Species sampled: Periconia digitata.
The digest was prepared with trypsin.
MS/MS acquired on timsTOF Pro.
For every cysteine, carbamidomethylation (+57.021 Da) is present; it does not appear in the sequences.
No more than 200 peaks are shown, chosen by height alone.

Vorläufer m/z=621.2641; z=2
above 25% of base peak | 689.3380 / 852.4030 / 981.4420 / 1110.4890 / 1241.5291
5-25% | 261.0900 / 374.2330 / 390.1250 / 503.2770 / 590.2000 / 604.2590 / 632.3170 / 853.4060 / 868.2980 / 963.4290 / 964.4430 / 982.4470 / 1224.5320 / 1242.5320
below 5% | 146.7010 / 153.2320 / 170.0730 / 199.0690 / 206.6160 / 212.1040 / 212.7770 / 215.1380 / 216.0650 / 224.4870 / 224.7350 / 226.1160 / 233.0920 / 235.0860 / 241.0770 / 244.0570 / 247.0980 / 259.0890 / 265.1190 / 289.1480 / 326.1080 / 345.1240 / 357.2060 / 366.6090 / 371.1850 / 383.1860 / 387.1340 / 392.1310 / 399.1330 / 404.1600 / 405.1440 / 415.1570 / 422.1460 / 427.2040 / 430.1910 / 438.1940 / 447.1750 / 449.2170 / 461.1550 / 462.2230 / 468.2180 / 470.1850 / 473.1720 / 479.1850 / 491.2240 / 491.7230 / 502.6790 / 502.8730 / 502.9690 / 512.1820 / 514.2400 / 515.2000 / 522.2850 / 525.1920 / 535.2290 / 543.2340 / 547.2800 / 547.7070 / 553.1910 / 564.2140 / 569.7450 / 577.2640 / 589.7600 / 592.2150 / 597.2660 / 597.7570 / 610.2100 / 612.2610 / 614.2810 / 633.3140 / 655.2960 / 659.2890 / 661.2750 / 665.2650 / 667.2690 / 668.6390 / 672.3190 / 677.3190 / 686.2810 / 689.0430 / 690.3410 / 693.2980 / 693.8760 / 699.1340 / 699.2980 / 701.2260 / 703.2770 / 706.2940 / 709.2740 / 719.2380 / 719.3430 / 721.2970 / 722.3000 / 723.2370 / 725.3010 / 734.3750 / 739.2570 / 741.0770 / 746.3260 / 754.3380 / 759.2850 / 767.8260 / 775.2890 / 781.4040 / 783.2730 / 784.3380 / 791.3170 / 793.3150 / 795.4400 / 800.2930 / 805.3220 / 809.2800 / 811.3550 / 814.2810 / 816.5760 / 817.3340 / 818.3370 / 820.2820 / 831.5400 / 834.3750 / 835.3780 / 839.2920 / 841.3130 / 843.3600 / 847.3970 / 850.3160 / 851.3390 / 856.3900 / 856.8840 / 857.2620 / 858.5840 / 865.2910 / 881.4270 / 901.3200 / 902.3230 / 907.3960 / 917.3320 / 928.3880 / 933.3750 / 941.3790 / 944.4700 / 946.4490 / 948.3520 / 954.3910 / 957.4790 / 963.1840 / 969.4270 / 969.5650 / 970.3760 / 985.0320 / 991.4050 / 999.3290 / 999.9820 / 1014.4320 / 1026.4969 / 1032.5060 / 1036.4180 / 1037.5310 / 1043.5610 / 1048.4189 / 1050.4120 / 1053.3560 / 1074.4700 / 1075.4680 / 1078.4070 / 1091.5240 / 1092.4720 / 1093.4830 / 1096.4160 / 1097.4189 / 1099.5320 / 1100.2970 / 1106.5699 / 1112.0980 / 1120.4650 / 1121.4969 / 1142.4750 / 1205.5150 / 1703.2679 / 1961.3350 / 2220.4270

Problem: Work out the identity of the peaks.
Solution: 374.23 -> y3 +LNK | 503.28 -> y4 +E | 632.32 -> y5 +E | 689.34 -> y6 +G | 852.40 -> y7 +Y | 981.44 -> y8 +E | 491.22 -> y8²⁺ | 1110.49 -> y9 +E | 261.09 -> b2 +ME | 390.13 -> b3 +E | 553.19 -> b4 +Y | 610.21 -> b5 +G | 739.26 -> b6 +E | 868.30 -> b7 +E | 357.21 -> y3-NH3 | 672.32 -> y6-NH3 | 963.43 -> y8-H2O | 1092.47 -> y9-H2O | 1078.41 -> b9-NH3 | 233.09 -> a2 | 525.19 -> a4 | 612.26 -> precursor-H2O²⁺ | 1241.53 -> precursor | 241.08 -> internal EE-H2O | 259.09 -> internal EE | 690.34 -> y6 13C | 853.41 -> y7 13C | 982.45 -> y8 13C | 1242.53 -> precursor 13C

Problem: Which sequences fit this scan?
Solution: MEEYGEELNK, 0.99

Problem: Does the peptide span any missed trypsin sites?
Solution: It has none.